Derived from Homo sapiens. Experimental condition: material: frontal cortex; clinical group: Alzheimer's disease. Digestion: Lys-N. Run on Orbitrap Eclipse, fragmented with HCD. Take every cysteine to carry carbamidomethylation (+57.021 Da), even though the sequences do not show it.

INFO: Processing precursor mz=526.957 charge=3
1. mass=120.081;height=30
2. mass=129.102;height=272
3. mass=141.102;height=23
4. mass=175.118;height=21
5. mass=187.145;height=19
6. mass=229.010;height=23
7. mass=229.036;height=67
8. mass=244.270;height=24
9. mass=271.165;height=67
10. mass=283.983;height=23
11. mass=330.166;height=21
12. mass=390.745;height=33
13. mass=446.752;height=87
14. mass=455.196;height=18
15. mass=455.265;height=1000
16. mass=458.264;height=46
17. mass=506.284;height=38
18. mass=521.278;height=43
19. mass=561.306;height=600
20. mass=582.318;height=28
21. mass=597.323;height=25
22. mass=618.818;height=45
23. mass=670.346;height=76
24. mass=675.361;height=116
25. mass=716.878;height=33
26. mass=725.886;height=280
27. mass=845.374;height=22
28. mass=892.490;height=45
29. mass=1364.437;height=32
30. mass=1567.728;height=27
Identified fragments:
mz,ion
455.27,y8^2+
561.31,y10^2+
618.82,y11^2+
675.36,y12^2+
725.89,y13^2+
458.26,b4
670.35,b6
892.49,y8-NH3
446.75,y8-NH3^2+
716.88,y13-H2O^2+
521.28,p-NH3^3+
330.17,int TLD
Match: KTLDPDPAIRRPAE - very likely
Mods: none; Calculated monoisotopic mass: 1577.8526 Da; Matched intensity: 75%; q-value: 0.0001; Organism: Homo sapiens; Neutral mass: 1577.849 Da; Order taken from the database: P5-D6, P7-E14